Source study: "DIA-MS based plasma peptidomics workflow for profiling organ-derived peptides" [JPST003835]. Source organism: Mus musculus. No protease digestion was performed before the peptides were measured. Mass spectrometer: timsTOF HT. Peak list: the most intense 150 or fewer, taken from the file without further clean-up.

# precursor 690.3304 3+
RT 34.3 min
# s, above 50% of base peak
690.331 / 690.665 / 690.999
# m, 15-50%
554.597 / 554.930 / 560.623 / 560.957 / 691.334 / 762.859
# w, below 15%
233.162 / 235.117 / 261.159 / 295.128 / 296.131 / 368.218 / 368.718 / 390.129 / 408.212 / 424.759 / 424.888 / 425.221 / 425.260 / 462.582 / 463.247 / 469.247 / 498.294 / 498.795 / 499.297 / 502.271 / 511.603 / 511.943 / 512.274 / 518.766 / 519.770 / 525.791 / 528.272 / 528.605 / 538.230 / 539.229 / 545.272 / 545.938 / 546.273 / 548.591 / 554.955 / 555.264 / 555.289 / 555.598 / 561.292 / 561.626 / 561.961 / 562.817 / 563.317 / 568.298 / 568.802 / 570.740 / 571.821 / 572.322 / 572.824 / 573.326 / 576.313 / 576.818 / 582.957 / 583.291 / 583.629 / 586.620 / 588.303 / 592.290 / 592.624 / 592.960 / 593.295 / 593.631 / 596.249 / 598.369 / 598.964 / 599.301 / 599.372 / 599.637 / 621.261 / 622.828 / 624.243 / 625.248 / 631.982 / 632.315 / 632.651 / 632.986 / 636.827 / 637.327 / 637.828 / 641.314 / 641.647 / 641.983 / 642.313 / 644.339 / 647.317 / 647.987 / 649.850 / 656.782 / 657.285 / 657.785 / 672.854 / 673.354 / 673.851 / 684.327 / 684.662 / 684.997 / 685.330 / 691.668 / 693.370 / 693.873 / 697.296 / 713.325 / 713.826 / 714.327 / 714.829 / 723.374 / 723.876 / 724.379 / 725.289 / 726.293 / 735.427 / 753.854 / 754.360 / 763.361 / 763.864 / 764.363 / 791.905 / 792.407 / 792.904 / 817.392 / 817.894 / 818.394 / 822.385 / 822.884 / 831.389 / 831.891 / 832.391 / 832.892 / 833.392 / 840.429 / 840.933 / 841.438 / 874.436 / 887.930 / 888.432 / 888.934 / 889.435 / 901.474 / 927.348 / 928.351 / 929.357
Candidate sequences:
1. [Gln->pyro-Glu]-QYDPHTSDGRTAIVHLFE | firm
PTMs: cyclisation to pyroglutamate on the N-terminus
Calculated monoisotopic mass: 2067.9650 Da
Precursor mass error: +2.1 ppm
Backbone bonds with an ion: 13 of 17
Measured neutral mass: 2067.969 Da
Matched peaks: y2 295.128, y3 408.212, y4 545.272, y5 644.339, y10^2 571.821, y12^2 672.854, y13^2 723.374, y14^2 791.905, y15^2 840.429, y15^3 560.623, y16^3 598.964, b3 390.129, b5 624.243, b6 725.289, b8 927.348, b10^2 570.740, b11^2 621.261, b12^2 656.782, b13^2 713.325, b14^2 762.859, b15^2 831.389, b16^2 887.930, y10-18^2 562.817, b14-18^2 753.854, b15-18^2 822.385, b15-17^2 822.884, a5 596.249, a6 697.296, parent-18^3 684.327, parent^3 690.331, int PH 235.117, int LF 261.159, int PHTSD 538.230, y2+i 296.131, int PHTSD+i 539.229, y4+i 546.273, y15^3+i 560.957, y15^3+2i 561.292, y15^3+3i 561.626, y10-18^2+i 563.317, y10^2+i 572.322, y10^2+2i 572.824, y10^2+3i 573.326, y16^3+i 599.301, y16^3+2i 599.637, b5+i 625.248, b12^2+i 657.285, b12^2+2i 657.785, y12^2+i 673.354, y12^2+2i 673.851, parent-18^3+i 684.662, parent-18^3+2i 684.997, parent-18^3+3i 685.330, parent^3+i 690.665, parent^3+2i 690.999, parent^3+3i 691.334, b13^2+i 713.826, b13^2+2i 714.327, b13^2+3i 714.829, y13^2+i 723.876, y13^2+2i 724.379, b6+i 726.293, b14-18^2+i 754.360, b14^2+i 763.361, b14^2+2i 763.864, b14^2+3i 764.363, y14^2+i 792.407, y14^2+2i 792.904, b15^2+i 831.891, b15^2+2i 832.391, b15^2+3i 832.892, y15^2+i 840.933, y15^2+2i 841.438, b16^2+i 888.432, b16^2+2i 888.934, b16^2+3i 889.435, b8+i 928.351, b8+2i 929.357